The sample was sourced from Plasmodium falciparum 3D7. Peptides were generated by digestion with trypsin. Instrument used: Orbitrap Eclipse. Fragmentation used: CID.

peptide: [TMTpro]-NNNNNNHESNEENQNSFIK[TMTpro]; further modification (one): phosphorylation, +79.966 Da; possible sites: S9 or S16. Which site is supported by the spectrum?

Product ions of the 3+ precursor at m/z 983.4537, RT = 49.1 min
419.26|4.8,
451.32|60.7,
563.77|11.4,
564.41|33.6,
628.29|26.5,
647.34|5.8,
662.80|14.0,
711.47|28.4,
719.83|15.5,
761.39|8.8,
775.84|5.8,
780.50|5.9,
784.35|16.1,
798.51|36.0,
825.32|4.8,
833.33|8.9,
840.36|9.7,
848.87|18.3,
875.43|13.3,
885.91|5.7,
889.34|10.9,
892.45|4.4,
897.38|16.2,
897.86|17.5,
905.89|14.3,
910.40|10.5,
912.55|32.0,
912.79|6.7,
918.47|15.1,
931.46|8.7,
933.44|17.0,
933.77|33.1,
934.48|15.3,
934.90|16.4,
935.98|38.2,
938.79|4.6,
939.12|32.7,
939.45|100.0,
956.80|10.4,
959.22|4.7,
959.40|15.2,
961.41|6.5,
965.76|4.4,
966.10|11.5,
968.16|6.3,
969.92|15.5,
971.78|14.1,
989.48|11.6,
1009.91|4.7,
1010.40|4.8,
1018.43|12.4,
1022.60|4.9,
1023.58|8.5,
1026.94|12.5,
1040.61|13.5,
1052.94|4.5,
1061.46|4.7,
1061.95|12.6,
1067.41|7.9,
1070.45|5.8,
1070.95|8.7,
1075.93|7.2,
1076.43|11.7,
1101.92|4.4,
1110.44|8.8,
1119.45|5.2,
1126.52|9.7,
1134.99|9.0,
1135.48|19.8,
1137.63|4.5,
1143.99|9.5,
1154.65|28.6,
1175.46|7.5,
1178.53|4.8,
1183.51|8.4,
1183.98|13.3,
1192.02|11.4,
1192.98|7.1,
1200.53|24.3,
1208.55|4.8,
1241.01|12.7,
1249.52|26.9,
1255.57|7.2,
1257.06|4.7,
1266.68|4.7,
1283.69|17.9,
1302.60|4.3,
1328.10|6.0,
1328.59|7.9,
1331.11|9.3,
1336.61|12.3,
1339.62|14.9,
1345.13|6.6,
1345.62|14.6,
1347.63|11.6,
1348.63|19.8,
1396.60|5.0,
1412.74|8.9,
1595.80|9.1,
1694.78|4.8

Assigned site S9: [TMTpro]-NNNNNNHES[Phospho]NEENQNSFIK[TMTpro]. S9, not S16, is consistent with y4 at 798.51, y5 at 912.55 and y7 at 1154.65.

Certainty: 0.99
Fragment annotation:
b1 419.26
y1 451.32
b7 2+ 563.77
y2 564.41
b8 2+ 628.29
b3 647.34
b9-H3PO4 2+ 662.80
y3 711.47
b10-H3PO4 2+ 719.83
b4 761.39
y4-H2O 780.50
b11-H3PO4 2+ 784.35
y4 798.51
b11 2+ 833.33
b12-H3PO4 2+ 848.87
b5 875.43
b12-NH3 2+ 889.34
b12 2+ 897.86
b13-H3PO4 2+ 905.89
y5 912.55
y13-H3PO4 2+ 931.46
b14-H3PO4 2+ 969.92
b6 989.48
b14-NH3 2+ 1010.40
y6-H2O 1022.60
y6-NH3 1023.58
b15-H3PO4 2+ 1026.94
y6 1040.61
b15-NH3 2+ 1067.41
b16-H3PO4 2+ 1070.45
b16-H3PO4 2+ 13C 1070.95
b15 2+ 1075.93
b15 2+ 13C 1076.43
b16-H2O 2+ 1110.44
b16 2+ 1119.45
y7-NH3 1137.63
b17-H3PO4 2+ 1143.99
y7 1154.65
b17-H2O 2+ 1183.98
b17 2+ 1192.98
b18-H3PO4 2+ 1200.53
b18-NH3 2+ 1241.01
b18 2+ 1249.52
b8 1255.57
y8 1283.69
y9 1412.74
y11-H3PO4 1595.80